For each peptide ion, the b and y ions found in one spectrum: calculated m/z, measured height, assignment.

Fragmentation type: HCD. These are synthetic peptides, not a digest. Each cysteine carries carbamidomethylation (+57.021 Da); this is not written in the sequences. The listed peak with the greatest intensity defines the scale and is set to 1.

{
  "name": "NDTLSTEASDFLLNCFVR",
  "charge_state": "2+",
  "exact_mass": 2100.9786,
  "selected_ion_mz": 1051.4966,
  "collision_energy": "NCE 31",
  "peaks": [[175.119, 0.890, "y(1)"], [230.077, 0.780, "b(2)"], [331.125, 0.913, "b(3)"], [444.209, 0.199, "b(4)"], [531.241, 0.291, "b(5)"], [695.329, 0.746, "y(5)"], [808.413, 1.000, "y(6)"], [921.497, 0.330, "y(7)"], [1068.566, 0.675, "y(8)"], [1183.593, 0.407, "y(9)"], [1270.625, 0.993, "y(10)"], [1341.662, 0.857, "y(11)"], [1470.705, 0.728, "y(12)"], [1571.752, 0.547, "y(13)"], [1658.784, 0.588, "y(14)"]]
}

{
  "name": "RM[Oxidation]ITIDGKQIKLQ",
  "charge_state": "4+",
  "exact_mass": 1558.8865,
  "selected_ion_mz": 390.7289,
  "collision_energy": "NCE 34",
  "peaks": [[147.076, 1.000, "y(1)"], [152.576, 0.141, "b(2)^2+"], [259.641, 0.522, "b(4)^2+"], [260.160, 0.464, "y(2)"], [304.144, 0.945, "b(2)"], [379.250, 0.105, "y(6)^2+"], [388.255, 0.512, "y(3)"], [407.761, 0.318, "y(7)^2+"], [417.228, 0.645, "b(3)"], [465.274, 0.686, "y(8)^2+"], [501.340, 0.355, "y(4)"], [518.276, 0.468, "b(4)"], [521.816, 0.141, "y(9)^2+"], [629.398, 0.248, "y(5)"], [814.515, 0.069, "y(7)"], [929.541, 0.166, "y(8)"]]
}

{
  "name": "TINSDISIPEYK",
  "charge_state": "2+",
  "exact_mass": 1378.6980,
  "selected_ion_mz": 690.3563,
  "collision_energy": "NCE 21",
  "peaks": [[147.113, 0.032, "y(1)"], [215.139, 0.469, "b(2)"], [310.176, 0.068, "y(2)"], [329.182, 0.122, "b(3)"], [416.214, 0.049, "b(4)"], [425.239, 0.003, "y(7)^2+"], [439.219, 0.017, "y(3)"], [526.269, 0.005, "y(9)^2+"], [531.241, 0.137, "b(5)"], [536.271, 1.000, "y(4)"], [583.290, 0.235, "y(10)^2+"], [639.832, 0.034, "y(11)^2+"], [644.325, 0.083, "b(6)"], [649.356, 0.088, "y(5)"], [731.357, 0.051, "b(7)"], [736.388, 0.357, "y(6)"], [844.441, 0.091, "b(8)"], [849.472, 0.177, "y(7)"], [941.494, 0.004, "b(9)"], [964.499, 0.149, "y(8)"], [1051.531, 0.203, "y(9)"], [1070.536, 0.009, "b(10)"], [1165.573, 0.829, "y(10)"], [1233.600, 0.010, "b(11)"]]
}

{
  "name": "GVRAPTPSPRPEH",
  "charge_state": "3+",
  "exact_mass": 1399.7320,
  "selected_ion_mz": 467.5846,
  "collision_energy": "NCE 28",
  "peaks": [[156.077, 0.472, "y(1)"], [157.097, 0.109, "b(2)"], [192.621, 0.013, "b(4)^2+"], [241.148, 0.238, "b(5)^2+"], [291.672, 0.144, "b(6)^2+"], [313.198, 0.078, "b(3)"], [318.167, 0.133, "y(5)^2+"], [340.198, 0.101, "b(7)^2+"], [382.172, 0.071, "y(3)"], [383.714, 0.063, "b(8)^2+"], [384.235, 0.193, "b(4)"], [410.209, 0.444, "y(7)^2+"], [509.259, 0.012, "y(9)^2+"], [510.291, 0.069, "b(10)^2+"], [544.778, 0.016, "y(10)^2+"], [558.817, 0.032, "b(11)^2+"], [582.336, 0.714, "b(6)"], [622.828, 0.031, "y(11)^2+"], [623.339, 1.000, "b(12)^2+"], [635.326, 0.716, "y(5)"], [722.358, 0.265, "y(6)"], [766.421, 0.058, "b(8)"], [819.411, 0.590, "y(7)"], [920.458, 0.027, "y(8)"]]
}

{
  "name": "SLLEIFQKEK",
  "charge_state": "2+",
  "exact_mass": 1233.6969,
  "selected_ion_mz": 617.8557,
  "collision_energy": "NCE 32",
  "peaks": [[147.113, 0.113, "y(1)"], [201.123, 1.000, "b(2)"], [276.155, 0.053, "y(2)"], [314.207, 0.305, "b(3)"], [340.192, 0.008, "y(5)^2+"], [396.734, 0.070, "y(6)^2+"], [404.250, 0.244, "y(3)"], [443.250, 0.267, "b(4)"], [461.256, 0.091, "y(7)^2+"], [517.798, 0.609, "y(8)^2+"], [532.309, 0.169, "y(4)"], [556.334, 0.047, "b(5)"], [574.340, 0.092, "y(9)^2+"], [679.377, 0.619, "y(5)"], [703.403, 0.014, "b(6)"], [792.461, 0.598, "y(6)"], [831.461, 0.009, "b(7)"], [921.504, 0.690, "y(7)"], [959.556, 0.004, "b(8)"], [1034.588, 0.557, "y(8)"], [1088.599, 0.032, "b(9)"], [1147.672, 0.005, "y(9)"]]
}

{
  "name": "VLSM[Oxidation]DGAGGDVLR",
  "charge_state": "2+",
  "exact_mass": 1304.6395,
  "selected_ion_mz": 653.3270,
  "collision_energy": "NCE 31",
  "peaks": [[175.119, 0.342, "y(1)"], [213.160, 0.472, "b(2)"], [288.203, 0.128, "y(2)"], [300.192, 0.128, "b(3)"], [387.271, 0.163, "y(3)"], [503.735, 0.168, "y(10)^2+"], [547.251, 0.504, "y(11)^2+"], [559.320, 0.106, "y(5)"], [603.793, 0.158, "y(12)^2+"], [616.341, 0.738, "y(6)"], [687.378, 0.257, "y(7)"], [744.400, 0.771, "y(8)"], [859.427, 1.000, "y(9)"], [1006.462, 0.098, "y(10)"], [1093.494, 0.609, "y(11)"]]
}

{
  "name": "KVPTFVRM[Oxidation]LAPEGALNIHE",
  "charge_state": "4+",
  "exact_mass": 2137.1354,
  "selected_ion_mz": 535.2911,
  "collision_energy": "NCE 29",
  "peaks": [[148.060, 0.145, "y(1)"], [228.171, 0.137, "b(2)"], [285.119, 0.328, "y(2)"], [313.169, 0.111, "y(5)^2+"], [325.853, 0.082, "b(8)^3+"], [348.687, 0.028, "y(6)^2+"], [363.548, 0.021, "b(9)^3+"], [377.198, 0.027, "y(7)^2+"], [387.227, 0.072, "b(10)^3+"], [398.203, 0.126, "y(3)"], [419.578, 0.016, "b(11)^3+"], [426.271, 0.029, "b(4)"], [462.592, 0.010, "b(12)^3+"], [481.599, 0.023, "b(13)^3+"], [488.276, 0.275, "b(8)^2+"], [490.246, 0.468, "y(9)^2+"], [512.246, 0.406, "y(4)"], [544.818, 0.487, "b(9)^2+"], [573.340, 0.025, "b(5)"], [580.336, 1.000, "b(10)^2+"], [625.330, 0.403, "y(5)"], [628.863, 0.022, "b(11)^2+"], [637.665, 0.018, "y(17)^3+"], [664.368, 0.014, "b(18)^3+"], [693.384, 0.103, "b(12)^2+"], [696.367, 0.095, "y(6)"], [721.895, 0.354, "b(13)^2+"], [753.389, 0.350, "y(7)"], [757.413, 0.251, "b(14)^2+"], [813.955, 0.014, "b(15)^2+"], [882.432, 0.092, "y(8)"], [979.484, 0.134, "y(9)"]]
}

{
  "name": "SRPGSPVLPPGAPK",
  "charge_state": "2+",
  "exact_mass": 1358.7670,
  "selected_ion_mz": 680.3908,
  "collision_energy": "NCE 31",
  "peaks": [[147.113, 0.150, "y(1)"], [244.140, 0.108, "b(2)"], [244.166, 1.000, "y(2)"], [315.203, 0.080, "y(3)"], [341.188, 0.015, "b(7)^2+"], [341.193, 0.015, "b(3)"], [372.224, 0.015, "y(4)"], [397.730, 0.035, "b(8)^2+"], [446.256, 0.063, "b(9)^2+"], [469.277, 0.125, "y(5)"], [485.247, 0.040, "b(5)"], [494.782, 0.014, "b(10)^2+"], [523.293, 0.038, "b(11)^2+"], [558.812, 0.102, "b(12)^2+"], [558.824, 0.102, "y(12)^2+"], [566.330, 0.644, "y(6)"], [607.338, 0.020, "b(13)^2+"], [679.414, 0.044, "y(7)"], [681.368, 0.114, "b(7)"], [794.452, 0.809, "b(8)"], [875.535, 0.041, "y(9)"], [891.505, 0.049, "b(9)"], [962.567, 0.010, "y(10)"], [1045.579, 0.094, "b(11)"], [1116.616, 0.840, "b(12)"], [1116.641, 0.840, "y(12)"]]
}

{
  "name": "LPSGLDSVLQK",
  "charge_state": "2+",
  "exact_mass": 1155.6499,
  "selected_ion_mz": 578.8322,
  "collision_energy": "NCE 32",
  "peaks": [[147.113, 0.107, "y(1)"], [211.144, 0.109, "b(2)"], [275.171, 0.076, "y(2)"], [298.176, 0.031, "b(3)"], [355.198, 0.062, "b(4)"], [388.255, 0.101, "y(3)"], [468.282, 0.011, "b(5)"], [473.764, 0.004, "y(9)^2+"], [487.324, 0.023, "y(4)"], [522.290, 1.000, "y(10)^2+"], [574.356, 0.123, "y(5)"], [583.309, 0.022, "b(6)"], [670.341, 0.017, "b(7)"], [689.383, 0.166, "y(6)"], [769.409, 0.075, "b(8)"], [802.467, 0.050, "y(7)"], [859.488, 0.217, "y(8)"], [882.493, 0.018, "b(9)"], [946.520, 0.529, "y(9)"], [1010.552, 0.009, "b(10)"], [1043.573, 0.120, "y(10)"]]
}

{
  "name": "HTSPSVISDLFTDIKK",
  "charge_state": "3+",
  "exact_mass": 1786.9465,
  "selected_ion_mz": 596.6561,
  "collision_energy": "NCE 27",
  "peaks": [[147.113, 0.095, "y(1)"], [239.114, 0.100, "b(2)"], [255.619, 0.011, "b(5)^2+"], [275.208, 0.065, "y(2)"], [305.153, 0.086, "b(6)^2+"], [326.146, 0.035, "b(3)"], [361.695, 0.264, "b(7)^2+"], [376.221, 0.061, "y(6)^2+"], [388.292, 0.073, "y(3)"], [405.211, 0.089, "b(8)^2+"], [423.199, 0.008, "b(4)"], [432.763, 0.095, "y(7)^2+"], [462.725, 0.017, "b(9)^2+"], [490.277, 0.055, "y(8)^2+"], [503.319, 0.067, "y(4)"], [510.231, 0.169, "b(5)"], [519.267, 0.062, "b(10)^2+"], [533.793, 0.285, "y(9)^2+"], [590.335, 0.183, "y(10)^2+"], [592.801, 0.023, "b(11)^2+"], [604.366, 0.281, "y(5)"], [609.299, 1.000, "b(6)"], [639.869, 0.014, "y(11)^2+"], [643.325, 0.009, "b(12)^2+"], [722.383, 0.192, "b(7)"], [731.911, 0.088, "y(13)^2+"], [751.435, 0.558, "y(6)"], [775.427, 0.126, "y(14)^2+"], [809.415, 0.032, "b(8)"], [825.951, 0.087, "y(15)^2+"], [864.519, 0.167, "y(7)"], [924.442, 0.312, "b(9)"], [979.546, 0.222, "y(8)"], [1037.526, 0.087, "b(10)"], [1066.578, 0.559, "y(9)"], [1179.662, 0.083, "y(10)"], [1400.669, 0.017, "b(13)"], [1513.753, 0.009, "b(14)"]]
}